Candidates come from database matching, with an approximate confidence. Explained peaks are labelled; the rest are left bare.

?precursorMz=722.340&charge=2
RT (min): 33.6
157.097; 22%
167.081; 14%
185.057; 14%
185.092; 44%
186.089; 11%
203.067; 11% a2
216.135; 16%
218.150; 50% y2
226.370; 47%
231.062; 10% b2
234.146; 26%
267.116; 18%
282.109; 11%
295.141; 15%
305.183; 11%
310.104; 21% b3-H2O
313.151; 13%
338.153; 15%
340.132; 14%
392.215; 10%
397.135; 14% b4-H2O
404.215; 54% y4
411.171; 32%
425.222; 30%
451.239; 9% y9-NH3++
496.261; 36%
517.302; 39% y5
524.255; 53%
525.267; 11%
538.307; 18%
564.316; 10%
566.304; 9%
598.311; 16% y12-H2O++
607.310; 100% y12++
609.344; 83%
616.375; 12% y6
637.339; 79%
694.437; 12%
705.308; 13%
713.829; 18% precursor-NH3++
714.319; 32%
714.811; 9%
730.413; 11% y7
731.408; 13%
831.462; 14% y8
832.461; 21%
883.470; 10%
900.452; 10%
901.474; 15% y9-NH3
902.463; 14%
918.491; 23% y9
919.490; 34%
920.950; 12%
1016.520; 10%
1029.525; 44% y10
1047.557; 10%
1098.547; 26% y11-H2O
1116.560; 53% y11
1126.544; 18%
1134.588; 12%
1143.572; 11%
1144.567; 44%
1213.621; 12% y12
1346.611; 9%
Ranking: {"DDPSQ(-nh3)STNVLGEAK": "40%", "other": "60%"}
Precursor neutral mass: 1442.665 Da

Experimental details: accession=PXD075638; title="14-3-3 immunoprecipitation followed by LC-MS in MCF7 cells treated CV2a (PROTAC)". This one is from Homo sapiens. Conditions of this sample: strain: MCF7; material: cells; extract: pan-14-3-3 immunoprecipitation. Protein cleavage by trypsin. The instrument was Orbitrap Exploris 480, and the fragmentation method was HCD.